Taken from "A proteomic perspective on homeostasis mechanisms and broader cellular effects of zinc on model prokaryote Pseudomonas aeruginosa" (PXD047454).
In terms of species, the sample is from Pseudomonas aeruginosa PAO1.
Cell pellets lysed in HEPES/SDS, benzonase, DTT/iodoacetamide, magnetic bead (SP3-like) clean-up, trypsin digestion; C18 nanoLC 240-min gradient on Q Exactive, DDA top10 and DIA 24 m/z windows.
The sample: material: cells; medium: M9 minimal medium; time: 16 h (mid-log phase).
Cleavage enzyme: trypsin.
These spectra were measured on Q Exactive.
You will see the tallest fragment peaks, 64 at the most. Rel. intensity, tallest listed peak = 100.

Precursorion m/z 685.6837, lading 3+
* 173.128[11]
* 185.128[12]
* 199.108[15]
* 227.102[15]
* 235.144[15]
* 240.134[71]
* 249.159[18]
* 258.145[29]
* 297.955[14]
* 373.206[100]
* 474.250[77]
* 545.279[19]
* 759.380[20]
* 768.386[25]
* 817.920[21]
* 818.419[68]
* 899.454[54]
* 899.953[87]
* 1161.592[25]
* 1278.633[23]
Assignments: 373.206 -> y3, 899.953 -> y16²⁺ M+1, 474.250 -> y4, 240.134 -> b3-H2O, 899.454 -> y16²⁺, 258.145 -> b3, 768.386 -> y14²⁺, 1278.633 -> y12, 817.920 -> y15²⁺, 759.380 -> y14-H2O²⁺, 199.108 -> internal-PT, 227.102 -> internal-PE
Proposed sequence: GSLYVTRPTLGSYADTPEK (prob. 0.90)
PTMs: none; Formula: C91H143N23O31; Error: -1.3 ppm; Matched intensity: 75%; From protein: Quinone oxidoreductase (qor, P43903); Neutral mass: 2054.029 Da; Stretches of unproven order: G1-L3, T6-R7, P8-D15, P17-K19